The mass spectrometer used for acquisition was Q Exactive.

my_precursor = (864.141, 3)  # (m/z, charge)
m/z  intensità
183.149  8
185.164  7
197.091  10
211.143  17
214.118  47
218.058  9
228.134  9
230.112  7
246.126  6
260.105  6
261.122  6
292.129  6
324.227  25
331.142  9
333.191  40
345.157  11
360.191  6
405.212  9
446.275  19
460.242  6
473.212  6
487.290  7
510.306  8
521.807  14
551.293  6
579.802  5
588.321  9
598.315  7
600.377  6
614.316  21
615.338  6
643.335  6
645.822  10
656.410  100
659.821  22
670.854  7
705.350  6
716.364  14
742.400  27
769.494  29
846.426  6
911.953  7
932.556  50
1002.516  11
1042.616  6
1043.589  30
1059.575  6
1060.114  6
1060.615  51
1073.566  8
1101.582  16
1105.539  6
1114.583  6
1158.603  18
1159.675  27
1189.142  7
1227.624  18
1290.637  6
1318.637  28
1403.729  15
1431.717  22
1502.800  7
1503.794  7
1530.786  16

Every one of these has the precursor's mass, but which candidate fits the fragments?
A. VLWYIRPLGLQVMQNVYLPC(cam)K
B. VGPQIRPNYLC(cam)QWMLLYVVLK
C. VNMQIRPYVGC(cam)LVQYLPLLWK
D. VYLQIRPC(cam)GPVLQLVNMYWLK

C, peptide VNMQIRPYVGC(cam)LVQYLPLLWK. Match counts for b and y ions: 0 for A, 0 for B, 22 for C and 2 for D.

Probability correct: 99%
Ion assignments: int(LP-CO) 183.149; b2-NH3 197.091; int(LP) 211.143; b2 214.118; int(GC(cam)) 218.058; int(VQ) 228.134; int(MQ) 260.105; int(PY) 261.122; int(QY) 292.129; int(LPL) 324.227; int(GC(cam)L) 331.142; y2 333.191; b3 345.157; int(PYV) 360.191; int(QYL) 405.212; y3 446.275; b4 473.212; int(YLPL) 487.290; int(PLLW) 510.306; b9^2 551.293; b10^2 579.802; y5 656.410; b11^2 659.821; b12^2 716.364; b6 742.400; y6 769.494; y7 932.556; b8 1002.516; y8-NH3 1043.589; y8 1060.615; b9 1101.582; b10 1158.603; y9 1159.675; y19^2 1189.142; a11 1290.637; b11 1318.637; a12 1403.729; b12 1431.717; a13 1502.800; a13 M+1 1503.794; b13 1530.786